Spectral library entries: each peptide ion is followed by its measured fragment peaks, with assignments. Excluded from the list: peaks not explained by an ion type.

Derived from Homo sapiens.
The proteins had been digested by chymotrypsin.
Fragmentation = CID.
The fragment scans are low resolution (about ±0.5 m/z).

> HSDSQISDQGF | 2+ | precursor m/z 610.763
223.2 11 y2
351.2 6 y3
427.2 4 b4
466.2 14 y4
528.3 37 b10 2+
535.3 5 y5-H2O
536.3 8 y5-NH3
553.3 76 y5
554.2 14 y5 isotope
555.2 20 b5
556.2 4 b5 isotope
601.7 42 parent-H2O 2+
666.3 16 y6
667.3 4 y6 isotope
668.3 100 b6
669.2 17 b6 isotope
737.4 3 b7-H2O
755.3 23 b7
756.4 4 b7 isotope
870.4 15 b8
871.3 3 b8 isotope
998.5 36 b9
999.4 9 b9 isotope
1055.4 14 b10
1056.4 3 b10 isotope
Estimated probability: 0.99